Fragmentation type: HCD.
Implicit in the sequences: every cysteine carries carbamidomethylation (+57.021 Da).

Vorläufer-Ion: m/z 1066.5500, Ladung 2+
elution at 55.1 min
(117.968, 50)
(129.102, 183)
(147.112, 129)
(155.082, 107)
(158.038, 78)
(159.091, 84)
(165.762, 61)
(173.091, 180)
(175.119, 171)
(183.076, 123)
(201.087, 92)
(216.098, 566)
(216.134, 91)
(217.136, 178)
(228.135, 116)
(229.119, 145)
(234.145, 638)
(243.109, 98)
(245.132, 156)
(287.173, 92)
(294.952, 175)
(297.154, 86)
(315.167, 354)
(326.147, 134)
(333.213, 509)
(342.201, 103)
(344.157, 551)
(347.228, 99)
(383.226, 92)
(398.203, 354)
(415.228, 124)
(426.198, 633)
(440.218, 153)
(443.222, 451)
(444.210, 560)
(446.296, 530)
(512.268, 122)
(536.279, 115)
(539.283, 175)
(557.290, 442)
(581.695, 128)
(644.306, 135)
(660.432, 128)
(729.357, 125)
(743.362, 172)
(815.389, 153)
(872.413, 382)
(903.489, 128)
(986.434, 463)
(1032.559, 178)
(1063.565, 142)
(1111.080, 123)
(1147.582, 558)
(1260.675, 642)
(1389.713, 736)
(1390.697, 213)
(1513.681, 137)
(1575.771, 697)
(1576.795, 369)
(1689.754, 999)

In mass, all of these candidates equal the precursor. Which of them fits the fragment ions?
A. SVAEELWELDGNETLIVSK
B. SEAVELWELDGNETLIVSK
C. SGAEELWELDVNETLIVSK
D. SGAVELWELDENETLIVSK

D, i.e. SGAVELWELDENETLIVSK. Matching the b and y ions to the spectrum gives 6 for A, 6 for B, 6 for C and 16 for D.

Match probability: 0.99
Peak assignments: y1-18 129.10, y1 147.11, imm(W) 159.09, b3 216.10, y2-18 216.13, internal GAV 228.14, internal VE 229.12, y2 234.15, a4 287.17, b4-18 297.15, b4 315.17, y3 333.21, internal VEL 342.20, b5-18 426.20, b5 444.21, y4 446.30, b6-18 539.28, b6 557.29, y6 660.43, b7 743.36, b8 872.41, y9 1032.56, y10 1147.58, y11 1260.68, y12 1389.71, y13 1575.77